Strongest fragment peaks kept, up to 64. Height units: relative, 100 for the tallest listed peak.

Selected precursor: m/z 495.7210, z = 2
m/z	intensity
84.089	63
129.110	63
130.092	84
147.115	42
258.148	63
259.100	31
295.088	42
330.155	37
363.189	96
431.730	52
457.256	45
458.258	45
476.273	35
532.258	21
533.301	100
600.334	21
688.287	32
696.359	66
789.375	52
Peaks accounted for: 147.115 -> y1, 363.189 -> y3, 476.273 -> y4, 533.301 -> y5, 696.359 -> y6, 258.148 -> y2-H2O, 458.258 -> y4-H2O
Best hit: M[+15.9949]M[+15.9949]YGISEK
ID confidence: 99%
Also possible: nothing close
PTMs: oxidation on M1 and oxidation on M2
Chemical formula: C41H67N9O15S2
Monoisotopic mass: 989.4198 Da
Precursor error: +7.7 ppm
Intensity explained: 45%
Cleavages seen: 5 of 7
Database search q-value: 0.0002
Protein match: Small ribosomal subunit protein uS4 (rpsD, P56011)
Species: Helicobacter pylori
Observed mass: 989.427 Da
Order not fixed by the main ion series: S6-E7

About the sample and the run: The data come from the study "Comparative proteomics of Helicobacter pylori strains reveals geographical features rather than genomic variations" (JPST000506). Sample details: organism: Helicobacter pylori. Protein digestion was performed with trypsin.